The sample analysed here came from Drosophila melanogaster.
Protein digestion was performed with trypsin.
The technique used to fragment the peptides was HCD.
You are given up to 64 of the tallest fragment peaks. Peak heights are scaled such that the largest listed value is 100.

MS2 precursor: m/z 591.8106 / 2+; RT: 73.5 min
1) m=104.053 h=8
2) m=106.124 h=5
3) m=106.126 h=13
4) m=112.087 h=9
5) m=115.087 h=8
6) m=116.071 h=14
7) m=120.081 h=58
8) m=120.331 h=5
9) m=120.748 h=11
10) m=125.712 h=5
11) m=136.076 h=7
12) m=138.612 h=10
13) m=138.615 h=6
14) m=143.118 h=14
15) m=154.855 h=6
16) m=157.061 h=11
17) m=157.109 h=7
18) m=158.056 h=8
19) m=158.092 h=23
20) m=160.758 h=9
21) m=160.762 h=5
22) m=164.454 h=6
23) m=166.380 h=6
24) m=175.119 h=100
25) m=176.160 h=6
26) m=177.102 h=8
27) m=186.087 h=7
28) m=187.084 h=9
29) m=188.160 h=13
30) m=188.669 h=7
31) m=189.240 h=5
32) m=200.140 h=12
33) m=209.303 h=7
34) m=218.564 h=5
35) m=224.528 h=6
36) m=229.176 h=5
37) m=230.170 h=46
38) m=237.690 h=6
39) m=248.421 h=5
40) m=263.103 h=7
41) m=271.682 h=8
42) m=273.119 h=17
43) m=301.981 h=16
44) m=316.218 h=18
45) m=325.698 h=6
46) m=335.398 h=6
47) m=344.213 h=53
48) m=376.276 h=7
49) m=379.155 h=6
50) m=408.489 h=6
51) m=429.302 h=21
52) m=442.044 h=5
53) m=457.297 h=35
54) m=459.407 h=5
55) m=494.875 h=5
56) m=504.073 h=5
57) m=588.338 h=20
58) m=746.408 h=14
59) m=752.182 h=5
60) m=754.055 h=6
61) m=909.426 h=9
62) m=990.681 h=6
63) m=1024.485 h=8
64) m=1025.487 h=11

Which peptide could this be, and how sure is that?
[+229.1629]-NIMTGFDR
Reliability: 90%

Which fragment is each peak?
175.119 = y1; 120.081 = imm F; 344.213 = b1; 230.170 = whole tag; 457.297 = b2; 158.092 = y1-NH3; 429.302 = a2; 588.338 = b3; 316.218 = a1; 273.119 = y2-NH3; 746.408 = b5; 112.087 = imm R-NH3; 104.053 = imm M; 157.109 = y1-H2O; 263.103 = internal FD

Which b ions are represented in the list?
b1, b2, b3 and b5.

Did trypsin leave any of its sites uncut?
None were missed.

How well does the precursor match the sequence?
The expected m/z is 591.8106, making the error +0.1 ppm.